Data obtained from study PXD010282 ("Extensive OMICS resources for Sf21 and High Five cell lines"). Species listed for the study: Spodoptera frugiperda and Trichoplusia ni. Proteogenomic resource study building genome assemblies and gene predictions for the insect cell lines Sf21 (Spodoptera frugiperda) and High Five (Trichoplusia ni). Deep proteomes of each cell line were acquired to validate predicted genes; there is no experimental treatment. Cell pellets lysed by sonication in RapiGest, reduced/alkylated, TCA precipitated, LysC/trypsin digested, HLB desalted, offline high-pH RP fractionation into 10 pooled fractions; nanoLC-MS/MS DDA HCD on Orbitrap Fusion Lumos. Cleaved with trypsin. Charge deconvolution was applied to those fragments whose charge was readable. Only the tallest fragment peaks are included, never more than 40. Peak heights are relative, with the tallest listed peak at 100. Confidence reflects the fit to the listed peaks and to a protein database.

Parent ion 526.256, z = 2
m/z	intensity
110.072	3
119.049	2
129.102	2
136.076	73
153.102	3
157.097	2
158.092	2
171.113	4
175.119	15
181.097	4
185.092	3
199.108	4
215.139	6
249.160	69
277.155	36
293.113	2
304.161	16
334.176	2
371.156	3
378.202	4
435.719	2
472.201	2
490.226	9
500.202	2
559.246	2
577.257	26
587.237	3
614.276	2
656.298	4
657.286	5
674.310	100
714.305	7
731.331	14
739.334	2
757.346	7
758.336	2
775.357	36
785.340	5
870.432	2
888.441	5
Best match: YLTPSGEER
Conf.: very strong
Elemental formula: C45H70N12O17; Calculated monoisotopic mass: 1050.4982 Da; Matched intensity: 90%; Bond coverage: 7 of 8; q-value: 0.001
Interpreted peaks: 175.119 is y1, 304.161 is y2, 490.226 is y4, 577.257 is y5, 674.310 is y6, 775.357 is y7, 888.441 is y8, 277.155 is b2, 378.202 is b3, 158.092 is y1-NH3, 559.246 is y5-H2O, 656.298 is y6-H2O, 657.286 is y6-NH3, 757.346 is y7-H2O, 758.336 is y7-NH3, 870.432 is y8-H2O, 435.719 is y8-H2O^2+, 249.160 is a2, 157.097 is int PS-CO, 171.113 is int TP-CO, 181.097 is int TP-H2O, 185.092 is int PS, 199.108 is int TP, 215.139 is int LT, 371.156 is int PSGE, 500.202 is int PSGEE, 136.076 is immonium Y